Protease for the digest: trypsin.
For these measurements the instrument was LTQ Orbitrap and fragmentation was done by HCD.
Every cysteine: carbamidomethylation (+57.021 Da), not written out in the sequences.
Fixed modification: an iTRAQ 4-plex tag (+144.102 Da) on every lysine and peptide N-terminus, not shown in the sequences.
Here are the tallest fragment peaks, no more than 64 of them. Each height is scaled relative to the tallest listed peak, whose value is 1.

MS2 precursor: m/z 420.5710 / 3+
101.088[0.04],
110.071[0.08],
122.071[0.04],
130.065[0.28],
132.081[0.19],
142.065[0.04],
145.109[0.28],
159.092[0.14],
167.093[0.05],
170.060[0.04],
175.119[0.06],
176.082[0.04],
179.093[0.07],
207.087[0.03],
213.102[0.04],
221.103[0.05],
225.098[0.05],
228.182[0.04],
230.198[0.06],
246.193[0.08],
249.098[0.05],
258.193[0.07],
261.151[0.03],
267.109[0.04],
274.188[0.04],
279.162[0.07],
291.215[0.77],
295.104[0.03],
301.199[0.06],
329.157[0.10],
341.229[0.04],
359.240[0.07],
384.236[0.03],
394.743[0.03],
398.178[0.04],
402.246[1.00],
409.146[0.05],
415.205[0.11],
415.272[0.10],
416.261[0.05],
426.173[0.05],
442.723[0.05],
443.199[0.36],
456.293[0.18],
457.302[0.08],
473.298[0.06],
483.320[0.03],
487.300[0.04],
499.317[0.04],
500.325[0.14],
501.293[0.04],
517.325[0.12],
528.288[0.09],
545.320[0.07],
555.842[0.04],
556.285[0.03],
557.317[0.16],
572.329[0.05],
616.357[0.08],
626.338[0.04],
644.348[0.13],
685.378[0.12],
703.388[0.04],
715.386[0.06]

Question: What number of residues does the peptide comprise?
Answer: The peptide has 8 residues.

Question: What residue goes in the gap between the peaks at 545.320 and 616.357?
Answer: The match is alanine (A): gap 71.037, residue mass 71.037.

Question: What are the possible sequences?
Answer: LTWASHEK - 0.99

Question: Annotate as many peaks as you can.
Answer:
402.246	y2-H2O
291.215	y1
145.109	intact tag
557.317	y3
159.092	imm. W
644.348	y4
685.378	b5-H2O
517.325	a3
616.357	b4
110.071	imm. H
279.162	y3^2
545.320	b3
359.240	b2
258.193	b1
230.198	a1
715.386	y5
225.098	SH internal
249.098	HE-H2O internal
442.723	y6-NH3^2
341.229	b2-H2O
626.338	y4-H2O
274.188	y1-NH3
267.109	HE internal
703.388	b5
207.087	SH-H2O internal

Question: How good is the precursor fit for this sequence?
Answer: The theoretical value, m/z 420.5711, yields a relative error of -0.1 ppm.

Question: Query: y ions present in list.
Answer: y1, y3, y4 and y5.

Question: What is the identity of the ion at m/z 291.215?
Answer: At m/z 291.215 the ion is y1, which denotes the last residue (K), charge 1+.